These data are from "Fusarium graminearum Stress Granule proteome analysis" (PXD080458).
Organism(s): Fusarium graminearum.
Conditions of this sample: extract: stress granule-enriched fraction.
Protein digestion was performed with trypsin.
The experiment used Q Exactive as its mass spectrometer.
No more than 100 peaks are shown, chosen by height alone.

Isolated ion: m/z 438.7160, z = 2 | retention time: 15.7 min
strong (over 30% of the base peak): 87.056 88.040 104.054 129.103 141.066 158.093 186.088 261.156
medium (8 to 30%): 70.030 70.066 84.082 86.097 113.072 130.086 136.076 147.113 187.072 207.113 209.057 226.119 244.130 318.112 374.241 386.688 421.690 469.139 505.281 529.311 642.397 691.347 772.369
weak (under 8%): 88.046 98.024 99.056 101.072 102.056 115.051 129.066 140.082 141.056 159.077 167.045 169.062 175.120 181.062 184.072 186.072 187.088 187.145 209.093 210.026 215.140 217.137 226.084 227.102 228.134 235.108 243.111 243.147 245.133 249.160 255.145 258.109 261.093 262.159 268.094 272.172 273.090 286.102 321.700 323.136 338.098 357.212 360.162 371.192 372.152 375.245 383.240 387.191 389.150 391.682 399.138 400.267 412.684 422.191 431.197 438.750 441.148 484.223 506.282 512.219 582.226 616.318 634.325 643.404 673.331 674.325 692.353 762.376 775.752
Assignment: NAGEMINK - 99%
Mods: none | Explained intensity: 59% | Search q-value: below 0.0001 | Order taken from the database: none
Identified fragments:
  147.113 y1 +K
  261.156 y2 +N
  374.241 y3 +I
  505.281 y4 +M
  634.325 y5 +E
  691.347 y6 +G
  762.376 y7 +A
  186.088 b2 +NA
  243.111 b3 +G
  372.152 b4 +E
  129.103 y1-H2O
  130.086 y1-NH3
  243.147 y2-H2O
  244.130 y2-NH3
  357.212 y3-NH3
  616.318 y5-H2O
  673.331 y6-H2O
  674.325 y6-NH3
  169.062 b2-NH3
  226.084 b3-NH3
  87.056 a1
  158.093 a2
  101.072 int AG-CO
  129.066 int AG
  159.077 int GE-CO
  187.072 int GE
  217.137 int MI-CO
  228.134 int IN
  245.133 int MI
  258.109 int AGE
  261.093 int EM
  318.112 int GEM
  389.150 int AGEM
  431.197 int GEMI
  84.082 Imm-K-NH3
  86.097 Imm-L/I
  102.056 Imm-E
  104.054 Imm-M
  262.159 y2 13C
  375.245 y3 13C
  506.282 y4 13C
  692.353 y6 13C